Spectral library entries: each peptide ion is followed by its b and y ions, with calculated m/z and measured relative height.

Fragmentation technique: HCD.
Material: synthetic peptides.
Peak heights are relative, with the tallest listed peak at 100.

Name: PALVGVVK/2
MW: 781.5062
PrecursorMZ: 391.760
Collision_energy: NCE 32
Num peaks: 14
147.113 79 y(1)
169.097 100 b(2)
246.181 37 y(2)
251.173 1 y(5) 2+
282.181 21 b(3)
345.250 6 y(3)
381.250 4 b(4)
402.271 30 y(4)
438.271 11 b(5)
501.340 16 y(5)
537.340 8 b(6)
614.424 30 y(6)
636.408 2 b(7)
685.461 16 y(7)

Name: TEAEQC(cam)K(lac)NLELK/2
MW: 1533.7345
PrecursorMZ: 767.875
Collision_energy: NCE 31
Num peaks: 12
147.113 40 y(1)
231.098 100 b(2)
260.197 41 y(2)
302.135 36 b(3)
389.239 20 y(3)
431.177 13 b(4)
502.324 13 y(4)
559.236 7 b(5)
616.366 31 y(5)
816.483 23 y(6)
1033.426 1 b(8)
1275.552 1 b(10)

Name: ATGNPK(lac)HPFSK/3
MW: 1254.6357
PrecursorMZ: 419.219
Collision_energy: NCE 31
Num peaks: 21
147.113 20 y(1)
173.092 26 b(2)
230.114 3 b(3)
234.145 22 y(2)
239.637 4 y(4) 2+
381.213 7 y(3)
389.696 1 b(7) 2+
408.224 2 y(6) 2+
441.209 1 b(5)
456.751 100 y(7) 2+
478.266 36 y(4)
511.756 1 b(9) 2+
513.772 7 y(8) 2+
542.283 11 y(9) 2+
592.807 8 y(10) 2+
615.325 11 y(5)
641.325 1 b(6)
778.384 1 b(7)
815.441 4 y(6)
912.494 30 y(7)
1026.537 1 y(8)

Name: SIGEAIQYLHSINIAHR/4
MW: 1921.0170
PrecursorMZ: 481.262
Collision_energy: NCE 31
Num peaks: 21
175.119 37 y(1)
201.123 100 b(2)
248.653 1 y(4) 2+
258.145 15 b(3)
383.215 33 y(3)
474.262 37 y(8) 2+
496.299 3 y(4)
530.804 3 y(9) 2+
571.309 2 b(6)
610.342 20 y(5)
612.336 35 y(16) 3+
612.336 35 y(10) 2+
676.365 26 y(11) 2+
699.367 2 b(7)
723.426 9 y(6)
732.907 23 y(12) 2+
768.426 23 y(13) 2+
810.458 30 y(7)
862.430 2 b(8)
947.517 8 y(8)
1223.664 9 y(10)

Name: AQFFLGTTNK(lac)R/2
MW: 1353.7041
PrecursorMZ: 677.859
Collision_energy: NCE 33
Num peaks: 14
175.119 15 y(1)
200.103 69 b(2)
347.171 28 b(3)
375.235 2 y(2)
431.243 4 y(7) 2+
489.278 4 y(3)
494.240 4 b(4)
590.326 9 y(4)
642.341 5 y(10) 2+
691.373 15 y(5)
748.395 100 y(6)
861.479 62 y(7)
1008.547 47 y(8)
1155.616 51 y(9)

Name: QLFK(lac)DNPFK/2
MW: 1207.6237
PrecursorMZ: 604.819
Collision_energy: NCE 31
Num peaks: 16
147.113 100 y(1)
242.150 9 b(2)
294.181 25 y(2)
295.171 13 b(4) 2+
310.656 1 y(5) 2+
389.218 29 b(3)
391.234 50 y(3)
409.706 5 b(6) 2+
484.248 39 y(7) 2+
505.277 50 y(4)
620.304 67 y(5)
818.404 3 b(6)
820.420 34 y(6)
967.488 62 y(7)
1062.526 1 b(8)
1080.572 2 y(8)

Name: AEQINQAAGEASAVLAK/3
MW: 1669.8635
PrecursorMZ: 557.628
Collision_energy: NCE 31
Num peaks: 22
147.113 85 y(1)
166.121 7 y(3) 2+
201.087 68 b(2)
218.150 34 y(2)
329.146 69 b(3)
331.234 44 y(3)
430.302 10 y(4)
442.230 80 b(4)
501.340 16 y(5)
556.273 61 b(5)
588.372 56 y(6)
659.409 100 y(7)
684.331 50 b(6)
755.368 34 b(7)
788.451 20 y(8)
826.405 8 b(8)
845.473 95 y(9)
916.510 72 y(10)
987.547 10 y(11)
1012.469 6 b(10)
1083.506 9 b(11)
1229.648 3 y(13)

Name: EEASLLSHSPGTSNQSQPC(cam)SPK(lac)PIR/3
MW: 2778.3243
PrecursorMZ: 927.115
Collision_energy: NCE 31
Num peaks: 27
175.119 100 y(1)
259.092 16 b(2)
288.203 2 y(2)
293.190 3 y(4) 2+
341.716 14 y(5) 2+
385.256 59 y(3)
417.162 6 b(4)
434.214 3 b(8) 2+
530.246 21 b(5)
585.372 1 y(4)
605.291 2 b(12) 2+
643.330 3 b(6)
682.425 25 y(5)
705.828 6 b(14) 2+
769.457 38 y(6)
769.858 8 b(15) 2+
813.374 7 b(16) 2+
864.920 6 y(15) 2+
867.421 16 b(8)
877.403 11 b(17) 2+
954.453 37 b(9)
1108.527 20 b(11)
1209.575 29 b(12)
1296.607 3 b(13)
1410.650 1 b(14)
1625.740 1 b(16)
1753.799 1 b(17)

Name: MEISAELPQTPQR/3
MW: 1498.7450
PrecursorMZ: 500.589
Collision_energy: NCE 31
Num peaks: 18
175.119 100 y(1)
200.619 14 y(3) 2+
251.143 9 y(4) 2+
261.090 30 b(2)
303.178 4 y(2)
363.698 54 y(6) 2+
374.174 21 b(3)
400.230 49 y(3)
461.206 5 b(4)
532.244 13 b(5)
620.338 1 y(11) 2+
629.337 27 y(5)
661.286 12 b(6)
726.389 93 y(6)
774.370 6 b(7)
839.473 9 y(7)
871.423 12 b(8)
968.516 1 y(8)

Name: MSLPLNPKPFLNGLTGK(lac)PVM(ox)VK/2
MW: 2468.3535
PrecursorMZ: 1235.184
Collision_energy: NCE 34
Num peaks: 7
147.113 13 y(1)
246.181 11 y(2)
393.217 20 y(3)
589.338 100 y(5)
846.475 17 y(7)
1231.672 19 y(11)
1588.877 51 y(14)

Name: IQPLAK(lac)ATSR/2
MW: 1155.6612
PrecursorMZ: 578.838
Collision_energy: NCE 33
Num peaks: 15
175.119 2 y(1)
242.150 15 b(2)
262.151 1 y(2)
317.680 1 y(5) 2+
339.203 1 b(3)
353.198 1 y(6) 2+
363.199 2 y(3)
409.740 1 y(7) 2+
434.236 6 y(4)
452.287 1 b(4)
458.267 32 y(8) 2+
634.352 7 y(5)
705.389 23 y(6)
818.473 8 y(7)
915.526 100 y(8)